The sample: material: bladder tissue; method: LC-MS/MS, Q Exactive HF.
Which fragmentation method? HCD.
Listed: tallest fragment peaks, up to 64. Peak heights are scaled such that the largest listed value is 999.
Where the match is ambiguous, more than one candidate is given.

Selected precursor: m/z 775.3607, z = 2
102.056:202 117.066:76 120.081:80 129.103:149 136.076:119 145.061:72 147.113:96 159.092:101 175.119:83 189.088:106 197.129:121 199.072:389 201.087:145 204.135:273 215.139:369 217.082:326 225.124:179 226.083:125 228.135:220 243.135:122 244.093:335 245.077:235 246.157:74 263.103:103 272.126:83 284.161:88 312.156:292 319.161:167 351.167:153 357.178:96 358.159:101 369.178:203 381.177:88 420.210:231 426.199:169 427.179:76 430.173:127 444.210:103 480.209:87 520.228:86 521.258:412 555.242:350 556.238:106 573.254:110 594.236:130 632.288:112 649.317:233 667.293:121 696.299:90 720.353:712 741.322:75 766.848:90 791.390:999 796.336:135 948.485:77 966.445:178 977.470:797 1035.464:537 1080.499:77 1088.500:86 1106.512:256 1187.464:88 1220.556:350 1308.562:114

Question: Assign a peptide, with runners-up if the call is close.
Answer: Q[Deamidated]SINEWAAQTTDGK [near certain]

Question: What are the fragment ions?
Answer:
* 791.39 = y(8)
* 977.47 = y(9)
* 720.35 = y(7)
* 521.26 = y(5)
* 199.07 = b(2)-H2O
* 555.24 = b(5)-H2O
* 1220.56 = y(11)
* 244.09 = NE internal
* 217.08 = b(2)
* 312.16 = b(3)-H2O
* 204.14 = y(2)
* 1106.51 = y(10)
* 649.32 = y(6)
* 420.21 = y(4)
* 228.14 = IN internal
* 102.06 = a(1)
* 426.20 = b(4)-H2O
* 319.16 = y(3)
* 129.10 = y(1)-H2O
* 430.17 = NEW internal
* 226.08 = NE-H2O internal
* 632.29 = y(6)-NH3
* 573.25 = b(5)
* 189.09 = a(2)
* 444.21 = b(4)
* 159.09 = immonium W
* 357.18 = INE internal
* 147.11 = y(1)
* 766.85 = parent-NH3^2+
* 1088.50 = y(10)-H2O
* 427.18 = b(4)-NH3
* 741.32 = b(6)-H2O

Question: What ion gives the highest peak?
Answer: Ion y(8) is the peak at m/z 791.390: the last 8 residues (AAQTTDGK), charge 1+.

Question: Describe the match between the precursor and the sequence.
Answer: Error in ppm: +0.8 (calculated m/z 775.3601).